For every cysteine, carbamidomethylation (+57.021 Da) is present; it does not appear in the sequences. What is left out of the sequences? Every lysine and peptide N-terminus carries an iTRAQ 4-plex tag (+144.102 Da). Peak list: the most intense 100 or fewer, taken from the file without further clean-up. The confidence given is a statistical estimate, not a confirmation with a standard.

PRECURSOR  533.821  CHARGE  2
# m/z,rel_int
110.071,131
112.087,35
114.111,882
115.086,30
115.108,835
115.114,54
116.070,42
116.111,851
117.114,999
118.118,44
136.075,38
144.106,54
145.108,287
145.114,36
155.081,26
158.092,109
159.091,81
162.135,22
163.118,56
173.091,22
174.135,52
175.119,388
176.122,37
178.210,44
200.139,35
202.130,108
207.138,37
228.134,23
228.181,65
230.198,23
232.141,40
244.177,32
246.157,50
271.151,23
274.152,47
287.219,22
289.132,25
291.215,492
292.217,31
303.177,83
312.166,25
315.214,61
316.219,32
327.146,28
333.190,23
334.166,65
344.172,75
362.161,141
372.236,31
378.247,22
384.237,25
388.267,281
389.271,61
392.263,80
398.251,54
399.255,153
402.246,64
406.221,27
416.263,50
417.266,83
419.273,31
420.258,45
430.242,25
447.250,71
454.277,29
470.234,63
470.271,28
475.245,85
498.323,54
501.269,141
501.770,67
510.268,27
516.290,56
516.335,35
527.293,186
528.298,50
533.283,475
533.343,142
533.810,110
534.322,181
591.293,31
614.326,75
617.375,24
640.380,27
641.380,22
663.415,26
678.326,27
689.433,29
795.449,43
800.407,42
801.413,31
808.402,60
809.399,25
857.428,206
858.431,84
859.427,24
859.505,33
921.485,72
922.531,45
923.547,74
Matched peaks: tag reporter 117.114, tag reporter 114.111, tag reporter 116.111, tag reporter 115.108, y1 291.215, cleaved tag 145.108, y2 392.263, tag reporter 115.114, tag reporter isotope 118.118, b1 232.141, y1 isotope 292.217, y5 663.415, b2 333.190
Leading candidate: STASALTK
Assignment confidence: high, 90%
Close rivals: n/a
Modified residues: only the fixed ones
Formula: C40[13C]6H83N11[15N]2O15
Monoisotopic mass: 1065.6274 Da
Intensity explained: 44%
From protein: E3 ubiquitin-protein ligase HUWE1 (Huwe1, Q7TMY8)
Observed mass: 1065.627 Da
Order not shown by the fragments: S4-L6

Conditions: Sample origin: Mus musculus. The sample: material: sperm; itraq mix: Cmtm4 knockout and wild type. Proteins were subjected to digestion with trypsin. These spectra were measured on Q Exactive.